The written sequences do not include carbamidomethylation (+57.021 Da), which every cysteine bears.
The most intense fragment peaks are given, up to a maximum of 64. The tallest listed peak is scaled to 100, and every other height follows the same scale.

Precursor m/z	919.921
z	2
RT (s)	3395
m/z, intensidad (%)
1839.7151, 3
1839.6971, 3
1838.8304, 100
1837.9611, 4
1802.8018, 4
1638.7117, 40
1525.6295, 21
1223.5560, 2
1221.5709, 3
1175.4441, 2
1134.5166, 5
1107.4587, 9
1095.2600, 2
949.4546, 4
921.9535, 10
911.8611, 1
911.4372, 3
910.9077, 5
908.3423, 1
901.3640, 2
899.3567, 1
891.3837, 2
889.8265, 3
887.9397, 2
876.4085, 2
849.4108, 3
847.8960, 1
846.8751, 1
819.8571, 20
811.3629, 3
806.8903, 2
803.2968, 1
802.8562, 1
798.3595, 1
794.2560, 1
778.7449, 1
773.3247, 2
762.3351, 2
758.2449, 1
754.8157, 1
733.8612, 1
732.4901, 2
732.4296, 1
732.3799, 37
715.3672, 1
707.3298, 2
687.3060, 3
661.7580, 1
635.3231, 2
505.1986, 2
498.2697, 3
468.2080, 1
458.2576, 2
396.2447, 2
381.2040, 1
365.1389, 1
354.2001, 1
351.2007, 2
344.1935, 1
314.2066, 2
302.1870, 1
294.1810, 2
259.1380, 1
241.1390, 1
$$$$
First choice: SLLGSCSGETDPHFGFK [0.99]
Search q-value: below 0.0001
Annotated peaks:
- 294.1810: y(2)
- 314.2066: b(3)
- 351.2007: y(3)
- 458.2576: b(5)
- 498.2697: y(4)
- 635.3231: y(5)
- 687.3060: b(7)-H2O
- 732.3799: y(6)
- 754.8157: y(14)-NH3^2+
- 762.3351: b(8)
- 773.3247: b(15)^2+
- 819.8571: y(15)^2+
- 846.8751: b(16)^2+
- 876.4085: y(16)^2+
- 891.3837: b(9)
- 910.9077: parent-H2O^2+
- 1107.4587: b(11)
- 1134.5166: y(10)
- 1525.6295: y(14)
- 1638.7117: y(15)
- 1838.8304: parent

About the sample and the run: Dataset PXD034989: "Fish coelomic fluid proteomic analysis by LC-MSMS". The digestion used trypsin. The instrument was timsTOF Pro.